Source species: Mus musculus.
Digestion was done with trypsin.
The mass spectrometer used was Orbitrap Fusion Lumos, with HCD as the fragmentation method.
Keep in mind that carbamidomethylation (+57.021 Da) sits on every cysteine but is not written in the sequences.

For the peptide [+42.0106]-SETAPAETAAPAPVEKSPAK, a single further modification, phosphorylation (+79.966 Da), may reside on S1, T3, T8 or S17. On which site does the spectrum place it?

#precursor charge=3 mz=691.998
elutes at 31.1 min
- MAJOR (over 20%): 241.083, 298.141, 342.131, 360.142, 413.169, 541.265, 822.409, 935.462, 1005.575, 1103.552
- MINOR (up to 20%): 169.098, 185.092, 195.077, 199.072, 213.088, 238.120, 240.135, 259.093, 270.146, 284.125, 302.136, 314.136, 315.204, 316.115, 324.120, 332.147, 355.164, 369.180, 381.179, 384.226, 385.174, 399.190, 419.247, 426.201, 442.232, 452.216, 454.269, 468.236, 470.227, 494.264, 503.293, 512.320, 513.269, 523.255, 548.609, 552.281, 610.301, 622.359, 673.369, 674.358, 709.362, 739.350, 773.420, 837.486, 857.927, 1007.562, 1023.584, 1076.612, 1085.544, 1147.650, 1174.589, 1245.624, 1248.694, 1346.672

Answer: S17 ([+42.0106]-SETAPAETAAPAPVEKS[+79.9663]PAK). Ion evidence (y8 at 935.462, y10 at 1103.552 and y11 at 1174.589) fits S17, not T8. The site that agrees with y16++ at 822.409, y8 at 935.462 and y10 at 1103.552 is S17 and not T3. y16++ at 822.409, y8 at 935.462 and y10 at 1103.552 can be matched with the modification on S17, but not with it on S1.

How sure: secure, 99%
Fragment annotation: 169.098 internal AP, 240.135 internal APA, 241.083 b2-H2O, 259.093 b2, 270.146 internal TAP, 284.125 internal ETA-H2O, 298.141 internal PAE, 302.136 internal ETA, 315.204 y3, 332.147 a3, 342.131 b3-H2O, 360.142 b3, 369.180 internal APAE, 384.226 y4-H3PO4, 399.190 internal ETAP, 413.169 b4-H2O, 419.247 y8-H3PO4++, 454.269 internal PVEK, 468.236 y8++, 470.227 internal PAETA, 494.264 internal PAPVE, 503.293 y10-H3PO4++, 512.320 y5-H3PO4, 541.265 internal PAETAA, 552.281 y10++, 610.301 y5, 622.359 internal PAPVEK, 773.420 y16-H3PO4++, 822.409 y16++, 837.486 y8-H3PO4, 857.927 y17++, 935.462 y8, 1005.575 y10-H3PO4, 1076.612 y11-H3PO4, 1085.544 y10-H2O, 1103.552 y10, 1147.650 y12-H3PO4, 1174.589 y11, 1245.624 y12, 1248.694 y13-H3PO4, 1346.672 y13